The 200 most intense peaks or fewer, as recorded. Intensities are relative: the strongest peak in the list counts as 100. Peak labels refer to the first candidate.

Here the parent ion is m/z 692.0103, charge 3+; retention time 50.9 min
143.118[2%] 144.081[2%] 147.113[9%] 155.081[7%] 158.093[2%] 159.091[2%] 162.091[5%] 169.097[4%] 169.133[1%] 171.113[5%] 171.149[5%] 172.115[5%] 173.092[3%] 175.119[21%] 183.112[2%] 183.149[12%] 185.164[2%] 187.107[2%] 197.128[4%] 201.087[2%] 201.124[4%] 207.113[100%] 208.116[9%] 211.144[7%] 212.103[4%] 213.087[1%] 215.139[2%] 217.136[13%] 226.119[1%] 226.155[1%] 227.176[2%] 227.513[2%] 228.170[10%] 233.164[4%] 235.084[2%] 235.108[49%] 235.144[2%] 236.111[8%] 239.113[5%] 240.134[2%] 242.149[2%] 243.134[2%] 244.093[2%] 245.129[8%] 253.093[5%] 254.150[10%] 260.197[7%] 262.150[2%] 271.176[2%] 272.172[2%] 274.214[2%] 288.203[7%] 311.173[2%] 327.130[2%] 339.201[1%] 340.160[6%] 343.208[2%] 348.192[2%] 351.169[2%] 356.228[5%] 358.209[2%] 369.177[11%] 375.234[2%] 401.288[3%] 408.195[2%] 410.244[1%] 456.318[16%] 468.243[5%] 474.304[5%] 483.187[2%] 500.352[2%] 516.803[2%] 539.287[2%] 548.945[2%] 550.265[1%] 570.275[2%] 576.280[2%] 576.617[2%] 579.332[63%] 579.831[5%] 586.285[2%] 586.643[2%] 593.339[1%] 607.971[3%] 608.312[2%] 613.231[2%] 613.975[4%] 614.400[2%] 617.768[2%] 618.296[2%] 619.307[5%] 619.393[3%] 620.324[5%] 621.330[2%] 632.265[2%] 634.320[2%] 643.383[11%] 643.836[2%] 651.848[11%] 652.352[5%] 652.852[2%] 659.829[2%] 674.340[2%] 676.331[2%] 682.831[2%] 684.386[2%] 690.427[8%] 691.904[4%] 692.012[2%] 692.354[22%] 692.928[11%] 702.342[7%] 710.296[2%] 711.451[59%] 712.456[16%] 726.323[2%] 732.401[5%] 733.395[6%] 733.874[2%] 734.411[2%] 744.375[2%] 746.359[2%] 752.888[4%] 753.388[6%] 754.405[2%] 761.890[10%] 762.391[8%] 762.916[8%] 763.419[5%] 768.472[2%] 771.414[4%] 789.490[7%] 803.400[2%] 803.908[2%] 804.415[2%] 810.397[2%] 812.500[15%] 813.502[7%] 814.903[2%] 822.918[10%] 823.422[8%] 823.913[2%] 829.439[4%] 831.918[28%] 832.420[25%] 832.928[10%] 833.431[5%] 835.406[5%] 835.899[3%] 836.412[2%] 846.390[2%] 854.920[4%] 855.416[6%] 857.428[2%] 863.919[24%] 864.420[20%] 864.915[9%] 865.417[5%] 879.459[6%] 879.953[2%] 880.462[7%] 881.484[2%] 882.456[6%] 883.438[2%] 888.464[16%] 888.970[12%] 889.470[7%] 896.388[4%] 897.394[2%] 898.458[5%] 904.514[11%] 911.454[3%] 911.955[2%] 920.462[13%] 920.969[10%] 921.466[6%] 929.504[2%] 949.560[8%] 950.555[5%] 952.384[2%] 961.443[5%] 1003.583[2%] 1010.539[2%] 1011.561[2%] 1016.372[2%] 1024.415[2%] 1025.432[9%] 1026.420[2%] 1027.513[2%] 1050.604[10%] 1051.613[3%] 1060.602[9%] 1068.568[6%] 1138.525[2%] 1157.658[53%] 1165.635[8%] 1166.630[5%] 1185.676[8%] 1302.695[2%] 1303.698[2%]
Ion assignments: 175.119 [y1 +R]; 288.203 [y2 +L]; 401.288 [y3 +I]; 500.352 [y4 +V]; 614.400 [y5 +N]; 711.451 [y6 +P]; 356.228 [y6^2]; 812.500 [y7 +T]; 949.560 [y8 +H]; 1050.604 [y9 +T]; 1165.635 [y10 +D]; 1302.695 [y11 +H]; 651.848 [y11^2]; 761.890 [y13^2 +GY]; 835.406 [y14^2 +M(+15.99)]; 863.919 [y15^2 +G]; 576.280 [y15^3]; 920.462 [y16^2 +I]; 613.975 [y16^3]; 235.108 [b2 +SF]; 348.192 [b3 +I]; 1024.415 [b9]; 158.093 [y1-NH3]; 271.176 [y2-NH3]; 516.803 [y9-H2O^2]; 752.888 [y13-H2O^2]; 831.918 [y15-CH4SO^2]; 854.920 [y15-H2O^2]; 855.416 [y15-NH3^2]; 888.464 [y16-CH4SO^2]; 911.454 [y16-H2O^2]; 207.113 [a2]; 692.012 [parent^3]; 143.118 [internal IG-CO]; 171.113 [internal IG]; 212.103 [internal PN]; 227.176 [internal IL]; 239.113 [internal TH]; 253.093 [internal HD]; 311.173 [internal PNV]; 340.160 [internal THT]; 208.116 [a2+i]; 236.111 [b2+i]; 576.617 [y15^3+i]; 652.352 [y11^2+i]; 652.852 [y11^2+2i]; 712.456 [y6+i]; 753.388 [y13-H2O^2+i]; 762.391 [y13^2+i]; 813.502 [y7+i]; 832.420 [y15-CH4SO^2+i]; 832.928 [y15-CH4SO^2+2i]; 833.431 [y15-CH4SO^2+3i]; 864.420 [y15^2+i]; 864.915 [y15^2+2i]; 865.417 [y15^2+3i]; 888.970 [y16-CH4SO^2+i]; 889.470 [y16-CH4SO^2+2i]; 911.955 [y16-H2O^2+i]; 920.969 [y16^2+i]; 921.466 [y16^2+2i]; 950.555 [y8+i]; 1051.613 [y9+i]; 1166.630 [y10+i]; 1303.698 [y11+i]
Top hit: SFIGM(+15.99)GYHDTHTPNVILR
Reliability: secure, 99%
Mods: oxidation on M5; Molecular formula: C92H140N26O27S; Calculated monoisotopic mass: 2073.0102 Da; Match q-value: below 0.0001; Observed mass: 2073.009 Da; Stretches of unproven order: S1-F2, G6-Y7

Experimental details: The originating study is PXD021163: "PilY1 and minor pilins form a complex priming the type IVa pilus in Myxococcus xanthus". Sample: Myxococcus xanthus DK 1622. The sample: strain: DK1622 derivative. The protease here was trypsin. The instrument was Q Exactive.